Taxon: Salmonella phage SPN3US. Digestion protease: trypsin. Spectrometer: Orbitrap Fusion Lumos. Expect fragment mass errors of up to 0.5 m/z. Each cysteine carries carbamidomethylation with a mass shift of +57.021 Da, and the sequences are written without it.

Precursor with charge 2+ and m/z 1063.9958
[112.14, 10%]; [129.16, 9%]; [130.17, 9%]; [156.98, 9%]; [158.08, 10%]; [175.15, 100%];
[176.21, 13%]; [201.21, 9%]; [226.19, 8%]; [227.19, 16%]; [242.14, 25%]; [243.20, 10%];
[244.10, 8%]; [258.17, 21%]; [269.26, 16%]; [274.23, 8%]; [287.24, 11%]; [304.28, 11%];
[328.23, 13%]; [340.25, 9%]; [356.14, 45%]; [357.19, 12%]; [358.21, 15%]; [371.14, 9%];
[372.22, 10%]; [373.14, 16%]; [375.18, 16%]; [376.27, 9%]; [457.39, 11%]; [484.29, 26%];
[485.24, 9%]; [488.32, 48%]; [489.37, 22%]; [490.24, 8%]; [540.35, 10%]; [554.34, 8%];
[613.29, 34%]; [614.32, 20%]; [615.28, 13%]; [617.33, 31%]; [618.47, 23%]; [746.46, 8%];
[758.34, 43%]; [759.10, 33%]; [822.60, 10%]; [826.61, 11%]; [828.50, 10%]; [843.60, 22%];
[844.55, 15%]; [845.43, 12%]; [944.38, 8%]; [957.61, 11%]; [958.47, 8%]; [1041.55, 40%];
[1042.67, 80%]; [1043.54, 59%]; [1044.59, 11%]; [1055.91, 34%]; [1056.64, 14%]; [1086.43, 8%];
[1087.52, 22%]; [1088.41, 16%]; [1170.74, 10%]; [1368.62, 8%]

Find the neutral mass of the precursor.
The value is 2125.977 Da, the product of (m/z − 1.00728) and 2.

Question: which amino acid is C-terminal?
Arginine, R.

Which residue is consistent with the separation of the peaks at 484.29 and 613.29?
The step is 129.00; glutamate (E) has residue mass 129.04 and matches it.

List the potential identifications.
* [Gln->pyro-Glu]-QMLQEMGREPTPEELAER | 0.99

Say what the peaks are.
b1 112.14, y1-NH3 158.08, y1 175.15, b2-NH3 226.19, y2-NH3 287.24, y2 304.28, a3 328.23, b3 356.14, y3-NH3 358.21, y3 375.18, b4 484.29, b4 13C 485.24, y4 488.32, b5 613.29, y5 617.33, y6 746.46, y13²⁺ 758.34, y14²⁺ 822.60, y8 944.38, y9 1041.55, precursor-NH3²⁺ 1055.91, b9 1086.43

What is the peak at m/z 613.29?
Ion b5 is the peak at m/z 613.29: the first 5 residues (QMLQE), charge 1+.

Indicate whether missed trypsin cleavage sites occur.
1; cleavage was missed after R8.